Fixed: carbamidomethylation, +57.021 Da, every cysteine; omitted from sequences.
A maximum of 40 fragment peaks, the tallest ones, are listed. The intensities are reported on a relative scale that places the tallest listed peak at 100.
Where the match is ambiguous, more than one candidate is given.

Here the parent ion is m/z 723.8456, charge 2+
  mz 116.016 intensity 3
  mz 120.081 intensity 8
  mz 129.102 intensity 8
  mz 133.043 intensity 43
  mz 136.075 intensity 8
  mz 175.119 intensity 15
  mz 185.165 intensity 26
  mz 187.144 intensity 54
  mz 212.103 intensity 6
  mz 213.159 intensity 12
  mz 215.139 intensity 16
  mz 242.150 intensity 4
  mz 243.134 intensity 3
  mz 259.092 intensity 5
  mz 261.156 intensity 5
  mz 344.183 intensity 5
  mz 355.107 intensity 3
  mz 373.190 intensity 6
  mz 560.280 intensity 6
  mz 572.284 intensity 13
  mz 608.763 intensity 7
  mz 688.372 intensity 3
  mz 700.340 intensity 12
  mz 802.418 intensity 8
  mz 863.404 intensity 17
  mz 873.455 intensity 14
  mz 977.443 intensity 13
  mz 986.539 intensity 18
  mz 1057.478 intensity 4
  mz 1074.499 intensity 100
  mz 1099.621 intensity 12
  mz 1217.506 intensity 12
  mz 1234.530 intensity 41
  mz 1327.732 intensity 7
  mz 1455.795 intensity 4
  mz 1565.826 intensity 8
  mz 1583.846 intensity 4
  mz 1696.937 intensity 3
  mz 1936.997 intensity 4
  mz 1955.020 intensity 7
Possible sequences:
1. LVCPNYQSYFR	99%
Mods: only the fixed ones | Theoretical neutral mass: 1445.6762 Da | Error: +0.3 ppm | Bond coverage: 7 of 10 | Precursor neutral mass: 1445.677 Da | Order not fixed by the main ion series: L1-V2, S8-F10
Assignments: {"imm. F": 120.08, "imm. C(cam)": 133.04, "imm. Y": 136.08, "y1+": 175.12, "a2+": 185.17, "internal-PN": 212.10, "b2+": 213.16, "b3+": 373.19, "y4+": 572.28, "y9-H2O++": 608.76, "y5+": 700.34, "y6+": 863.40, "y7+": 977.44, "y8-NH3+": 1057.48, "y8+": 1074.50, "y9-NH3+": 1217.51, "y9+": 1234.53}

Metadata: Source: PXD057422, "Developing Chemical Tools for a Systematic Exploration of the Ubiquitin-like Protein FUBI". The sample analysed here came from Homo sapiens. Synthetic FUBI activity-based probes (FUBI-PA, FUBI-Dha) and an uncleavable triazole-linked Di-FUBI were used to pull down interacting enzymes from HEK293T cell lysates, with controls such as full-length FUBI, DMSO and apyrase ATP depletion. Sample details: strain: HEK293T; material: cell lysate pulldown; extract: neutravidin affinity pulldown. Digested with trypsin. The measurements were made on Orbitrap Exploris 480. Where isotope peaks gave a fragment's charge, it was converted to its singly charged m/z.